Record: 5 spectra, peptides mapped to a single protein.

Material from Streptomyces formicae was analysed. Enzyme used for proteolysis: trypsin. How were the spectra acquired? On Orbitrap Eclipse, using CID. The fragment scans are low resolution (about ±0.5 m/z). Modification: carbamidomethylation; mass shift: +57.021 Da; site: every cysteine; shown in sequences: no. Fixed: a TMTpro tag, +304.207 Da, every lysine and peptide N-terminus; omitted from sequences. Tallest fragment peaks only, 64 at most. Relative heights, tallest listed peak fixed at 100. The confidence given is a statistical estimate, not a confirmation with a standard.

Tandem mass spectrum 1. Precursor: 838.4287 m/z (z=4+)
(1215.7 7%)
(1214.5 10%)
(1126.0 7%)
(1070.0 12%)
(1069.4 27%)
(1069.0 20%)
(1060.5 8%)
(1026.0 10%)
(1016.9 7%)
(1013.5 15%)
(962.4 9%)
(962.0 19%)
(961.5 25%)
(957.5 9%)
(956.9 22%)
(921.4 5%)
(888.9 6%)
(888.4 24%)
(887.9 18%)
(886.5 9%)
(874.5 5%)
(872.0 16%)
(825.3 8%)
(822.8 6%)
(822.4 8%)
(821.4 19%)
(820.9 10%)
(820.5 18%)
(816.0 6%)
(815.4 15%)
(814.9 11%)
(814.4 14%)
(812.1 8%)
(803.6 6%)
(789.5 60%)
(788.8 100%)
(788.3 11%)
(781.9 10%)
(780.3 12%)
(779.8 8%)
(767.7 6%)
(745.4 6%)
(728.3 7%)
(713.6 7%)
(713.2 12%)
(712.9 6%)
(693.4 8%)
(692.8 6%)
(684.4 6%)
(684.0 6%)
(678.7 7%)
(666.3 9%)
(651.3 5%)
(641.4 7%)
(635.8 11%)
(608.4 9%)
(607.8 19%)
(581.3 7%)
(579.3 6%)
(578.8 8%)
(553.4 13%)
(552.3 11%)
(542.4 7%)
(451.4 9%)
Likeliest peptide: EFFGTSQLSQFM(ox)DQNNPLSGLTHK
Conf.: 0.99
Fragment assignments: y1+ 451.4 | a2+ 553.4 | b2+ 581.3 | y16+++ 713.2 | b3+ 728.3 | b11++ 788.8 | y12++ 814.4 | b5+ 886.5 | y13++ 888.4 | y14++ 961.5 | y15++ 1026.0 | y16++ 1069.4 | b8+ 1214.5 | b8+ isotope 1215.7

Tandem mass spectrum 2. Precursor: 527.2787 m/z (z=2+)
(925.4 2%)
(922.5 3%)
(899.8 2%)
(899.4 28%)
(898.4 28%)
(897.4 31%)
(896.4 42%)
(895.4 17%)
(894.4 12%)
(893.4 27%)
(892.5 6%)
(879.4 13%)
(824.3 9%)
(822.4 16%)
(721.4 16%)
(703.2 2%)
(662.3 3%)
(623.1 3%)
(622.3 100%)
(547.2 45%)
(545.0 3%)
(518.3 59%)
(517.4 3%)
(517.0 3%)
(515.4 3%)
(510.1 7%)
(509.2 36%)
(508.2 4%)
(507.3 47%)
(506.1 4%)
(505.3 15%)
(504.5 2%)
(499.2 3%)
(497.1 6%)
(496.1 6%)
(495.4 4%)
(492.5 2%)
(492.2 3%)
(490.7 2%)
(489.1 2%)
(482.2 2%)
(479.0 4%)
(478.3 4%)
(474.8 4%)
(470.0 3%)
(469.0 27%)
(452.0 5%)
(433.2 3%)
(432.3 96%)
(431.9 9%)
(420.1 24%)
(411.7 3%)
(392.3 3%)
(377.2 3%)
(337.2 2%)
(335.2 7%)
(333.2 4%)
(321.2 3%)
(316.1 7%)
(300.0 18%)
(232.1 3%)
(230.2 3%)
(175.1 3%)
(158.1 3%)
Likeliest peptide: SDDVTGR
Conf.: 0.99
Fragment assignments: y1-NH3+ 158.1 | y1+ 175.1 | y2+ 232.1 | y3+ 333.2 | b1+ 392.3 | y4+ 432.3 | y4+ isotope 433.2 | b2+ 507.3 | b2+ isotope 508.2 | precursor-H2O++ 518.3 | y5+ 547.2 | b3+ 622.3 | y6+ 662.3 | b4+ 721.4 | b5+ 822.4 | b6+ 879.4

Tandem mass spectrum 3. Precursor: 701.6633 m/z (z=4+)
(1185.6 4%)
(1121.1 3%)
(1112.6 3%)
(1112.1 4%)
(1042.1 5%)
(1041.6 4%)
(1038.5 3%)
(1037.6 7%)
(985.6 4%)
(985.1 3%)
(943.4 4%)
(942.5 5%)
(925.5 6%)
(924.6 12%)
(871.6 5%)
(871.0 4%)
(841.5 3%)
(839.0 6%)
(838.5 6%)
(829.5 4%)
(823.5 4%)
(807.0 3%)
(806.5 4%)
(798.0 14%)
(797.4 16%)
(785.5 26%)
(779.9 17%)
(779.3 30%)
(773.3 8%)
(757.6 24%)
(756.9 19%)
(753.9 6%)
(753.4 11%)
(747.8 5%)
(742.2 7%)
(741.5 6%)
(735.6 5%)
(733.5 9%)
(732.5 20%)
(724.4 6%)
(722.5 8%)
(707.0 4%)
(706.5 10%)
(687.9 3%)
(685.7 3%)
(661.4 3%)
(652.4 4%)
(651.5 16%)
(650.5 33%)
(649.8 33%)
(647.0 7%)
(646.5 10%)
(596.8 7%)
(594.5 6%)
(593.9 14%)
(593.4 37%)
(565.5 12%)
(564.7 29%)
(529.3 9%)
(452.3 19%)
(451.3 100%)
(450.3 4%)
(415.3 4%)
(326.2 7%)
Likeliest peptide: LGADAPLDAGILTVEDIIASIK
Conf.: 0.99
Fragment assignments: y1+ 451.3 | y1+ isotope 452.3 | b8++ or b3-NH3+ 529.3 | b10++ 593.4 | y9++ 646.5 | b11++ 649.8 | y3+ 651.5 | y3+ isotope 652.4 | b4+ 661.4 | b12++ 706.5 | y4+ 722.5 | b5+ 732.5 | b5+ isotope 733.5 | y11++ 753.4 | b13++ 756.9 | b14-H2O++ 797.4 | b14++ 806.5 | b6+ 829.5 | y13++ 838.5 | b15++ 871.0 | b7-H2O+ 924.6 | b7-H2O+ isotope 925.5 | b17++ 985.1 | b18++ 1041.6 | b10+ 1185.6

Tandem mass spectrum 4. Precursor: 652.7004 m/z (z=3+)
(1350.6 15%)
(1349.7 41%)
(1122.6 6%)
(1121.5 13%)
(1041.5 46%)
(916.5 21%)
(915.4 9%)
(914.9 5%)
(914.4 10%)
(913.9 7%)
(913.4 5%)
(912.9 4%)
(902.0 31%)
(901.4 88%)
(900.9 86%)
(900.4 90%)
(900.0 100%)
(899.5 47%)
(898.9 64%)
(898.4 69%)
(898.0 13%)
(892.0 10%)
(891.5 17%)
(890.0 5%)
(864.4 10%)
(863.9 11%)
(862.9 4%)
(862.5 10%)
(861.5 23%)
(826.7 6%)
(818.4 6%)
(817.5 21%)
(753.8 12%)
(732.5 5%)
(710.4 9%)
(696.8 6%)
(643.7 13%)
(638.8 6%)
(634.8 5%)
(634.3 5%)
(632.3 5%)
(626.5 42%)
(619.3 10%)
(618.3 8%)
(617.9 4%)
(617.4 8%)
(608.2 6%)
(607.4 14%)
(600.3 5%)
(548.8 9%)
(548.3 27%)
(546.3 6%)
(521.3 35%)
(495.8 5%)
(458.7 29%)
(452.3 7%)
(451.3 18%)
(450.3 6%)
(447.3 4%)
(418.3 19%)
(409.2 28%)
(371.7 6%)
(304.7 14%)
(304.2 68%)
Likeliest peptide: GAWLEMEIDKR
Conf.: 0.99
Fragment assignments: y2++ 304.2 | y7+++ 409.2 | y4++ 418.3 | y6++ 548.3 | y2+ 607.4 | b8++ 617.9 | b3+ 619.3 | b4+ 732.5 | y4-H2O+ 817.5 | y4-H2O+ isotope 818.4 | b5+ 861.5 | b5+ isotope 862.5 | b10++ 891.5 | b7+ 1121.5 | b7+ isotope 1122.6 | b9+ 1349.7 | b9+ isotope 1350.6

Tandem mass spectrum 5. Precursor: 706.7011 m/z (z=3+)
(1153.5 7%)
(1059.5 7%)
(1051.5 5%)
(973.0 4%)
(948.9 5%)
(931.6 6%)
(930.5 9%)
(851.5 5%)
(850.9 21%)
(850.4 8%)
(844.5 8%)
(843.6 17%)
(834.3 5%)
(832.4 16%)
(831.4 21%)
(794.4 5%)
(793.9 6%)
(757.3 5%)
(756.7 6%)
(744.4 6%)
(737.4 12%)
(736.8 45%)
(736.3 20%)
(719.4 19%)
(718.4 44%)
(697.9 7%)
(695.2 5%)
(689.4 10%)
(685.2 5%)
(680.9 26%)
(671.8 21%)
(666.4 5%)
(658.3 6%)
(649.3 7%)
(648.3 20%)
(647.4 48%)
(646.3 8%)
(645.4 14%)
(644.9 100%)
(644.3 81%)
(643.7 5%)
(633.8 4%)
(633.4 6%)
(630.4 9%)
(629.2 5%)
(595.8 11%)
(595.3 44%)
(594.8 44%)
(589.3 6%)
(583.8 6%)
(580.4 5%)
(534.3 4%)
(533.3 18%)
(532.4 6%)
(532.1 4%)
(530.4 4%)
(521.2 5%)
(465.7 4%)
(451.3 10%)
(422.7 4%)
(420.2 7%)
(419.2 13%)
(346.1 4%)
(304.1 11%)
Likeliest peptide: DIPNVSEEVLADLDER
Conf.: 0.99
Fragment assignments: y2+ 304.1 | y3+ 419.2 | y4+ 532.4 | b2+ 533.3 | b2+ isotope 534.3 | y10++ or b8++ 594.8 | b3+ 630.4 | b9++ 644.3 | y5+ 647.4 | y5+ isotope 648.3 | y6+ 718.4 | y6+ isotope 719.4 | b11++ 736.8 | b4+ 744.4 | y7+ 831.4 | b5+ 843.6 | b5+ isotope 844.5 | b13++ 850.9 | y8+ or b6+ 930.5

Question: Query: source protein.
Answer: DNA-directed RNA polymerase subunit beta (rpoB, A0A291QE99).

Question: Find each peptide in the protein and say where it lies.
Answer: GAWLEMEIDKR (197-207), LGADAPLDAGILTVEDIIASIK (308-329), EFFGTSQLSQFMDQNNPLSGLTHK (415-438), DIPNVSEEVLADLDER (758-773), SDDVTGR (1078-1084).

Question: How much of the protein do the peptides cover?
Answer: Covered: 80 of 1161 residues = 7%.